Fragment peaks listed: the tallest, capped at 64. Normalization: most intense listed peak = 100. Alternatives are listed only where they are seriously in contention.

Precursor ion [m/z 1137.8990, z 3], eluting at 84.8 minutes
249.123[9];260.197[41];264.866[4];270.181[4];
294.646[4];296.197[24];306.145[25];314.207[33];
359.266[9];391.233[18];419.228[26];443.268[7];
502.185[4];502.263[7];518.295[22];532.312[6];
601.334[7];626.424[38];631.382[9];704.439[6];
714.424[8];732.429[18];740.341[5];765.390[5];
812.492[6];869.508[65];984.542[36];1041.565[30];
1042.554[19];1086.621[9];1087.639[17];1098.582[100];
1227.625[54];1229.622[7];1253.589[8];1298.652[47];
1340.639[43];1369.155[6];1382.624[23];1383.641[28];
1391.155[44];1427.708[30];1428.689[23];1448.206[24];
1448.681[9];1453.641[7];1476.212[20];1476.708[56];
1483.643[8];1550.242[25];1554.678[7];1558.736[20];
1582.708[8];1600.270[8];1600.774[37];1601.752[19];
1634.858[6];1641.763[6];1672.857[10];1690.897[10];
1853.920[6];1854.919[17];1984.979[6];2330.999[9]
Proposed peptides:
* IVTFGITPTRPETGYGYMEAEGGN(deam)GGEGPLVLK (prob. 0.98)
Monoisotopic mass: 3410.6704 Da; Mass error: +1.4 ppm; Matched intensity: 72%; Source protein: mannose-1-phosphate guanylyltransferase (Pden_4038, A1B9B0); Protein positions: 139-171; Protein's organism: Paracoccus denitrificans; Observed mass: 3410.675 Da; Order not shown by the fragments: I1-V2, P8-R10, P11-G16, G26-E27, G28-L30, L32-K33
Labelled peaks:
- 249.123: int TF
- 260.197: y2
- 296.197: b3-H2O
- 306.145: int TFG
- 314.207: b3
- 359.266: y3
- 419.228: int TFGI
- 443.268: b4-H2O
- 518.295: b5
- 626.424: y6
- 631.382: b6
- 704.439: a7
- 714.424: b7-H2O
- 732.429: b7
- 812.492: y8
- 869.508: y9
- 984.542: y10
- 1041.565: y11
- 1086.621: b10
- 1098.582: y12
- 1227.625: y13
- 1298.652: y14
- 1340.639: y26²⁺
- 1382.624: y27-NH3²⁺
- 1391.155: y27²⁺
- 1427.708: y15
- 1476.212: y29²⁺
- 1476.708: y29²⁺ iso1
- 1558.736: y16
- 1600.270: y31²⁺
- 1672.857: b16-H2O
- 1690.897: b16
- 1853.920: b17
- 1984.979: b18

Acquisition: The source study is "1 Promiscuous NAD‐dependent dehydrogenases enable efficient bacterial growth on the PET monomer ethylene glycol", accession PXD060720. The sample was prepared from Paracoccus denitrificans SD1. Experimental condition: material: cells. Peptides were generated by digestion with trypsin. Mass spectrometer Orbitrap Exploris 480, fragmentation HCD.